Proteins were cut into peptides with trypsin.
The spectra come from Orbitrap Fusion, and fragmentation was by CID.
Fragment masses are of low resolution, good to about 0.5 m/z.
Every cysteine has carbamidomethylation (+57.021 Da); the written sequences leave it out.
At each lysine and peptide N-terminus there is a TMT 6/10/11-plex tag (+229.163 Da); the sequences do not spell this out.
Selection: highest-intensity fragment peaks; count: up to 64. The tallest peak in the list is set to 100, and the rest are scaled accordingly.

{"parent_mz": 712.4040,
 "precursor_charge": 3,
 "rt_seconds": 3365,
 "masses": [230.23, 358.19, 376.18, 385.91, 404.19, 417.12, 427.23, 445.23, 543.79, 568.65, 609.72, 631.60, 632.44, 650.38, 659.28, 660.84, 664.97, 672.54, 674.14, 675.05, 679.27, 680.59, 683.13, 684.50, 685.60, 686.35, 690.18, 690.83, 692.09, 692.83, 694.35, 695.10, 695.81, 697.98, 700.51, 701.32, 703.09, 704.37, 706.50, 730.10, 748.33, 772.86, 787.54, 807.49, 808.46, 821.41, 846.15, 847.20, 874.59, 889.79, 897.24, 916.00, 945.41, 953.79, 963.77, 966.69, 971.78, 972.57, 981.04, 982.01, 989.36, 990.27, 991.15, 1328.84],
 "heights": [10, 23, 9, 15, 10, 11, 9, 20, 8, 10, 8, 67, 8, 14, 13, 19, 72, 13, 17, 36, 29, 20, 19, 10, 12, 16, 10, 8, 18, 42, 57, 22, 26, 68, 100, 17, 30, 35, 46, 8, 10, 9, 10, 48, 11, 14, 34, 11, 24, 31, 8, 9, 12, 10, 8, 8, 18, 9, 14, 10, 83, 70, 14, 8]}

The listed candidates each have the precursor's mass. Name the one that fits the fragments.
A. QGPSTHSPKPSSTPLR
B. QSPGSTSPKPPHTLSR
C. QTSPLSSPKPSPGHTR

Select B (QSPGSTSPKPPHTLSR).

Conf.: firm
Labelled peaks: 664.97 b9²⁺, 631.60 y9²⁺, 807.49 y7, 706.50 parent-H2O³⁺, 675.05 y10²⁺, 704.37 b10-H2O²⁺, 846.15 y14²⁺, 889.79 y15²⁺, 874.59 b7, 358.19 b1, 445.23 b2, 686.35 b5, 981.04 b15²⁺, 808.46 y7 13C, 404.19 y7²⁺, 787.54 b6, 427.23 b2-H2O, 1328.84 b9